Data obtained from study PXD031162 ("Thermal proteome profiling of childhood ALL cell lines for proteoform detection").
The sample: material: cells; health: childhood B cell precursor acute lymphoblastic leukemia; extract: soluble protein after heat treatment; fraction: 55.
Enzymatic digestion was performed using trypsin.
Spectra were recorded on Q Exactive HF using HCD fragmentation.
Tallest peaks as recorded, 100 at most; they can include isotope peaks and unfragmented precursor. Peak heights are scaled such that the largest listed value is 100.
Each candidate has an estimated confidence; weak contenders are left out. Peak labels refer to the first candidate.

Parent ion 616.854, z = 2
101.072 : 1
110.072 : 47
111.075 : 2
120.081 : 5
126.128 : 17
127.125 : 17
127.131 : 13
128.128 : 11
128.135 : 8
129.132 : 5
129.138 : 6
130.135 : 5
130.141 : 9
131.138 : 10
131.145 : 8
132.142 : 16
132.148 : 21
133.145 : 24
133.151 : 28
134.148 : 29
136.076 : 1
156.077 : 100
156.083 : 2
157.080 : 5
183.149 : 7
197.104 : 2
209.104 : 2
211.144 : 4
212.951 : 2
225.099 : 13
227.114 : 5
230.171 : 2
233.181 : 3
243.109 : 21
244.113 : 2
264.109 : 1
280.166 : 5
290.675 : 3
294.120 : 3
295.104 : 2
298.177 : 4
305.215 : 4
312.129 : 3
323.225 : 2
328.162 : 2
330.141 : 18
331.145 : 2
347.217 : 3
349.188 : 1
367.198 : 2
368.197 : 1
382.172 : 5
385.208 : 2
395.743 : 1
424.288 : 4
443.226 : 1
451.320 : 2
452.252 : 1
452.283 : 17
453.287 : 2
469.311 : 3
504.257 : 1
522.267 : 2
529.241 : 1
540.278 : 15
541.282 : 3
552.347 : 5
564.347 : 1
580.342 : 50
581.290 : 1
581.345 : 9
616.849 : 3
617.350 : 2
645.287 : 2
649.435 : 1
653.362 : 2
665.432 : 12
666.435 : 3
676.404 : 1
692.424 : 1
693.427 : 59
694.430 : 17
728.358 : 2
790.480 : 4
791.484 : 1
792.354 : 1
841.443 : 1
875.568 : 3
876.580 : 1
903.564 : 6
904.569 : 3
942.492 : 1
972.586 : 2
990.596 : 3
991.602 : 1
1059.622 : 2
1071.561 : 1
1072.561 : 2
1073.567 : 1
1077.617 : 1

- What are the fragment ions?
  101.072 Imm-Q, 110.072 Imm-H, 111.075 Imm-H iso1, 120.081 Imm-F, 126.128 reporter ion, 127.125 reporter ion, 127.131 reporter ion, 128.128 reporter ion, 128.135 reporter ion, 129.132 reporter ion, 129.138 reporter ion, 130.135 reporter ion, 130.141 reporter ion, 131.138 reporter ion, 131.145 reporter ion, 132.142 reporter ion, 132.148 reporter ion, 133.145 reporter ion, 133.151 reporter ion, 134.148 reporter ion, 156.077 y1, 157.080 y1 iso1, 183.149 int(LP-CO), 211.144 int(LP), 225.099 y2-H2O, 243.109 y2, 244.113 y2 iso1, 280.166 int(PIS-H2O), 298.177 int(PIS), 305.215 tag ion, 312.129 y3-H2O, 330.141 y3, 331.145 y3 iso1, 385.208 int(PISS), 424.288 a1, 443.226 y4, 452.283 b1, 453.287 b1 iso1, 522.267 y5-H2O, 540.278 y5, 541.282 y5 iso1, 552.347 a2, 580.342 b2, 581.345 b2 iso1, 616.849 p++, 617.350 p++ iso1, 653.362 y6, 665.432 a3, 666.435 a3 iso1, 676.404 b3-NH3, 693.427 b3, 694.430 b3 iso1, 790.480 b4, 791.484 b4 iso1, 875.568 a5, 903.564 b5, 904.569 b5 iso1, 972.586 b6-H2O, 990.596 b6, 991.602 b6 iso1, 1059.622 b7-H2O

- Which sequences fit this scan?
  {"[TMTpro]-FQLPISSH": "high, 99%"}

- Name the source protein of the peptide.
  Phosphoinositide 3-kinase regulatory subunit 4 (PIK3R4, Q99570), residues 1172 to 1179.

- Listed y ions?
  y1, y2, y3, y4, y5 and y6.

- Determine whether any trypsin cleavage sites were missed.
  Zero.